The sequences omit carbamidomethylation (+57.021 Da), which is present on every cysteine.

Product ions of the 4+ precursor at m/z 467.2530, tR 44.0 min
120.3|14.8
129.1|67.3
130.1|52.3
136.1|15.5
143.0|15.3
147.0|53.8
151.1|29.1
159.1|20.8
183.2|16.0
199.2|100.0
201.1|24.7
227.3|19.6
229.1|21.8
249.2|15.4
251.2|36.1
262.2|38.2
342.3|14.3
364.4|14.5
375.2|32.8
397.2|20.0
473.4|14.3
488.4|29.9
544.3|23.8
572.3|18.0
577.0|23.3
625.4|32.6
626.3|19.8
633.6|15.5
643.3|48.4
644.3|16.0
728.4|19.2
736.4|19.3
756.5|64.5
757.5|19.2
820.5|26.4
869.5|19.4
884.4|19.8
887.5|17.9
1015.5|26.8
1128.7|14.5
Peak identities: y1 (147.0); y2 (262.2); y3 (375.2); y4 (488.4); y5 (625.4); y7 (884.4); y14^2 (820.5); b2 (227.3); b3 (342.3); b8 (869.5); y1-H2O (129.1); y6-NH3 (736.4); a2 (199.2)
Peptide: ILDADRNALMQHLLDK
Match confidence: near certain
Elemental formula: C80H136N24O25S | Calculated mass: 1864.9829 Da | Mass error: -0.0 ppm | Cleavages seen: 9 of 15 | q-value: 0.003 | Protein match: DegT/DnrJ/EryC1/StrS aminotransferase (NU08_1484, A0A444W1N8) | Protein positions: 297-312 | Precursor neutral mass: 1864.983 Da

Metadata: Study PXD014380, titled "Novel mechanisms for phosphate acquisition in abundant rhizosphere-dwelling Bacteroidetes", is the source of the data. The origin of the sample is Flavobacterium sp. 316. Sample details: strain: DSM2064 (UW101); treatment: phosphate replete; dose: 1.4 mM KH2PO4; medium: Minimal A medium with glucose. Proteolysis: trypsin. The mass spectrometer used for acquisition was Orbitrap Fusion ETD. Fragment m/z values are accurate only to about 0.5.